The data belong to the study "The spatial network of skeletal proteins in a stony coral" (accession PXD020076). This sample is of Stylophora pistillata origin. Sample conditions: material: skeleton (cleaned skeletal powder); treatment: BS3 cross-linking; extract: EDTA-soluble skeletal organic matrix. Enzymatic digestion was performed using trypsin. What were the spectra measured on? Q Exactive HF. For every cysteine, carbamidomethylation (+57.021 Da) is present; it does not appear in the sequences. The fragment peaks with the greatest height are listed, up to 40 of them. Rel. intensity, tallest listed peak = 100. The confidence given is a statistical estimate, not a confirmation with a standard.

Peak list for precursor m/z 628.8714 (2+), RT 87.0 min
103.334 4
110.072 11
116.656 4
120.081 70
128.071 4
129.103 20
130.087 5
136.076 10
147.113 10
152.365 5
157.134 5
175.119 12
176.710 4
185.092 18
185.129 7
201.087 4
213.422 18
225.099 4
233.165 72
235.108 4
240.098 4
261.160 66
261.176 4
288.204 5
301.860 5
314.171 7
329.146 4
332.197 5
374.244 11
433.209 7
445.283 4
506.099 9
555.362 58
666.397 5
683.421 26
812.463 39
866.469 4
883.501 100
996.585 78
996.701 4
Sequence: LFIAEQPGLIR
Reliability: 0.99
Competing matches: none in contention
Mods: none
Molecular formula: C59H97N15O15
Calculated monoisotopic mass: 1255.7289 Da
Explained intensity: 79%
Bonds covered: 7 of 10
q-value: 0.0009
Protein's organism: Stylophora pistillata
Order taken from the database: L1-F2, P7-L9
Fragment matches: immonium F = 120.08, internal IA-CO = 157.13, y1 = 175.12, internal IA = 185.13, internal AE = 201.09, a2 = 233.17, b2 = 261.16, y2 = 288.20, internal IAE = 314.17, internal AEQ = 329.15, internal FIA = 332.20, b3 = 374.24, b4 = 445.28, y5 = 555.36, y6-NH3 = 666.40, y6 = 683.42, y7 = 812.46, y8-NH3 = 866.47, y8 = 883.50, y9 = 996.59